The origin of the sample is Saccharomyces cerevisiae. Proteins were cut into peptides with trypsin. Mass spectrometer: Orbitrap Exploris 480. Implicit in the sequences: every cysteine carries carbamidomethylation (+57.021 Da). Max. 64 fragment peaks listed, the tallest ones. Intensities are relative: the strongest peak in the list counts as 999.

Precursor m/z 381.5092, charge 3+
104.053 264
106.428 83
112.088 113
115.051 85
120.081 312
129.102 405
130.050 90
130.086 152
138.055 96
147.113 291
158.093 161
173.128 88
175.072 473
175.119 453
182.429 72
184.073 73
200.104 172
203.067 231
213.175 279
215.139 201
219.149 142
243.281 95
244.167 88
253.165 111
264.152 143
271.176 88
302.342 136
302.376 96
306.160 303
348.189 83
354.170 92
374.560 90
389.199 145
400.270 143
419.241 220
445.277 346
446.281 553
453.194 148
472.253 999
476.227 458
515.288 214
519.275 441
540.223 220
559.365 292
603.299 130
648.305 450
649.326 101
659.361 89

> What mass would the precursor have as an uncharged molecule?
That works out to 1141.506 Da: (m/z − 1.00728) × 3.

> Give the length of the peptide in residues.
Residues: 9.

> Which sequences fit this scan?
IRSDMSM(+15.99)MR
Confidence in the match: 0.90
Other contenders: IRSDMSMM(+15.99)R (prob. 0.10)
Positional isomers that this scan does not fully resolve.

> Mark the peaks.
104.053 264 imm. M
106.428 83 ?
112.088 113 imm. R-NH3
115.051 85 ?
120.081 312 ?
129.102 405 ?
130.050 90 ?
130.086 152 ?
138.055 96 ?
147.113 291 ?
158.093 161 y1-NH3
173.128 88 ?
175.072 473 ?
175.119 453 y1
182.429 72 ?
184.073 73 ?
200.104 172 ?
203.067 231 ?
213.175 279 ?
215.139 201 ?
219.149 142 ?
243.281 95 ?
244.167 88 ?
253.165 111 b2-NH3
264.152 143 ?
271.176 88 ?
302.342 136 ?
302.376 96 ?
306.160 303 y2
348.189 83 ?
354.170 92 ?
374.560 90 ?
389.199 145 y3-CH4SO
400.270 143 ?
419.241 220 ?
445.277 346 ?
446.281 553 ?
453.194 148 y3
472.253 999 b4
476.227 458 y4-CH4SO
515.288 214 ?
519.275 441 ?
540.223 220 y4
559.365 292 ?
603.299 130 b5
648.305 450 ?
649.326 101 ?
659.361 89 ?